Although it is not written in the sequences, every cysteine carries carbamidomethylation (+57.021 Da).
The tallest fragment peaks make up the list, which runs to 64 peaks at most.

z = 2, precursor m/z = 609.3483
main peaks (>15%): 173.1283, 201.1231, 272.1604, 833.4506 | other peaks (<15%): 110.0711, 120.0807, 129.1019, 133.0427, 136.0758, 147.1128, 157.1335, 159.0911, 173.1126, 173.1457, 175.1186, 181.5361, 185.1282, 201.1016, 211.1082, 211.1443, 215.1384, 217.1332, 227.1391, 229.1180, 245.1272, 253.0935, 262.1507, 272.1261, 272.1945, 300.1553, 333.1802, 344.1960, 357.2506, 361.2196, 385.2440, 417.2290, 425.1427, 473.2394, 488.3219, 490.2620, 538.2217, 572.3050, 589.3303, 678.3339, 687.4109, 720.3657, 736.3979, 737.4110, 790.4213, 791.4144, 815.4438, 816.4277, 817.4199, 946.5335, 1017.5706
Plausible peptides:
1) SLAIPFVEVSR (prob. 99%)
Molecular formula: C56H92N14O16
Calculated mass: 1216.6816 Da
Precursor mass error: +0.4 ppm
Backbone bonds with an ion: 9 of 10
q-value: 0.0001
Protein: Indoleamine 2,3-dioxygenase 2 (Ido2, Q8R0V5)
Residues: 110-120
Observed mass: 1216.682 Da
Explained peaks:
833.4506  y7
272.1604  b3
201.1231  b2
173.1283  a2
1017.5706  y9
245.1272  y2-NH3
736.3979  y6
157.1335  int. LA-CO
589.3303  y5
473.2394  y4-NH3
175.1186  y1
361.2196  y3
816.4277  y7-NH3
344.1960  y3-NH3
946.5335  y8
490.2620  y4
357.2506  a4
417.2290  y7++
815.4438  y7-H2O
120.0807  imm(F)
572.3050  y5-NH3
385.2440  b4
185.1282  int. LA
211.1443  int. IP
211.1082  int. VE-H2O
262.1507  y2
229.1180  int. VE

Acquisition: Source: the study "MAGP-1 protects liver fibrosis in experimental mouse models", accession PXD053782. The biological material was derived from Mus musculus. Liver decellularized with NaCl then SDS and acetone wash; reduced, alkylated, PNGase F deglycosylated, digested with Lys-C and trypsin, C18 desalted; nanoLC on C18 column, Orbitrap Eclipse with FAIMS, label-free DDA with HCD. Experimental condition: material: liver extracellular matrix scaffold; genotype: wild type (Mfap2+/+ littermate); treatment: carbon tetrachloride (CCl4) injection; time: 8 weeks of CCl4; extract: decellularized insoluble matrix, in-solution digest. Cleavage enzyme: trypsin. Method used for fragmentation: HCD.